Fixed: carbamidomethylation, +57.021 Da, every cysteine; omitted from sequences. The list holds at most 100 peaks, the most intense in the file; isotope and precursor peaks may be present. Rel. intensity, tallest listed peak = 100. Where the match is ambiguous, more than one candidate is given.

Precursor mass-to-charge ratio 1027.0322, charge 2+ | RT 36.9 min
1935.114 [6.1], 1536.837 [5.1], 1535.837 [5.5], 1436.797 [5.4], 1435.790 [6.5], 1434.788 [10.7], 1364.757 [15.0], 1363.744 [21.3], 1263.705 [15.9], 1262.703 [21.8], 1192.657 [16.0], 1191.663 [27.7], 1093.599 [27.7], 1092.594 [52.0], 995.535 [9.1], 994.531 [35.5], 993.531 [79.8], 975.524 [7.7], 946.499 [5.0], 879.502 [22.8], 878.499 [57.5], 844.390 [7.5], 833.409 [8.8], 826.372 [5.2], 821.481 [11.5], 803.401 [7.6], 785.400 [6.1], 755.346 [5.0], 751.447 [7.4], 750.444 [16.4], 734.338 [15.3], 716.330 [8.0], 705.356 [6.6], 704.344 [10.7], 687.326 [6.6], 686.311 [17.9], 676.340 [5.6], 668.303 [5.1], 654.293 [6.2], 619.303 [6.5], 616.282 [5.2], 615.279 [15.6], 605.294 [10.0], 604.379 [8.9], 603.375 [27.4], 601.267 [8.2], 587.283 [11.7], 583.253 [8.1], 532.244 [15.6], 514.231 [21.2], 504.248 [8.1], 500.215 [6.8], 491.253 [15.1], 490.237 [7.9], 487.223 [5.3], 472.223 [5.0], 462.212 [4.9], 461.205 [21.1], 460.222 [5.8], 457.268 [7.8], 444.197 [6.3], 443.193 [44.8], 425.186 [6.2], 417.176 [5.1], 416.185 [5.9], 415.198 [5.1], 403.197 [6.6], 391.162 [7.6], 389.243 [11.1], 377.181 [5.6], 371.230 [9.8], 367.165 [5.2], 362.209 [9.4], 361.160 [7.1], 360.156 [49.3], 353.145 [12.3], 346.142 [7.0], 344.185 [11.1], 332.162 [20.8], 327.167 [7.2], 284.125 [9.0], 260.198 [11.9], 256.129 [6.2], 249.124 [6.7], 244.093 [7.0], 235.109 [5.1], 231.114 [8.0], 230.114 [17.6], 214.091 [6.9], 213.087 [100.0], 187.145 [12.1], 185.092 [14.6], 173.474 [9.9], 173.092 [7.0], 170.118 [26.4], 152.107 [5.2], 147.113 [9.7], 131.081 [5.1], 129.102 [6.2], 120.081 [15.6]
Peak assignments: 147.11 y1 +K, 260.20 y2 +I, 389.24 y3 +E, 603.38 y4 +K[+86.0368], 750.44 y5 +F, 821.48 y6 +A, 878.50 y7 +G, 993.53 y8 +D, 1092.59 y9 +V, 1191.66 y10 +V, 1262.70 y11 +A, 1363.74 y12 +T, 1434.79 y13 +A, 1535.84 y14 +T, 256.13 b3 +SAP, 129.10 y1-H2O, 371.23 y3-H2O, 975.52 y8-H2O, 353.15 b4-H2O, 500.22 b5-H2O, 601.27 b6-H2O, 844.39 b9-H2O, 131.08 a2, 244.09 DGA internal, 284.13 APD internal, 360.16 PDF internal, 391.16 DGAF internal, 457.27 K[+86.0368]EI internal, 461.21 PDFT internal, 491.25 FK[+86.0368]E internal, 532.24 PDFTA internal, 120.08 Imm-F, 361.16 PDF internal iso1, 462.21 PDFT internal iso1, 604.38 y4 iso1, 751.45 y5 iso1, 879.50 y7 iso1, 994.53 y8 iso1, 995.54 y8 iso2, 1093.60 y9 iso1, 1192.66 y10 iso1, 1263.71 y11 iso1, 1364.76 y12 iso1, 1435.79 y13 iso1, 1436.80 y13 iso2, 1536.84 y14 iso1
Plausible peptides:
1) SAPDFTATAVVDGAFK[+86.0368]EIK 90%
Modifications: hydroxyisobutyrylation on K16 | Formula: C93H145N21O31 | Calculated monoisotopic mass: 2052.0415 Da | Error: +4.0 ppm | Explained intensity: 56% | Bonds covered: 15 of 18 | Protein: Peroxiredoxin-2 (Prdx2, Q61171) | Position in protein: 11-29 | Species: Mus musculus | Observed mass: 2052.050 Da | Order taken from the database: S1-P3, D4-F5

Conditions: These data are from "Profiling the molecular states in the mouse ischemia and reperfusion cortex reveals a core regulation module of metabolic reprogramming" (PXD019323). In terms of species, the sample is from Mus musculus. Protein cleavage by trypsin. The fragmentation method was HCD, and the measurements were made on Q Exactive Plus.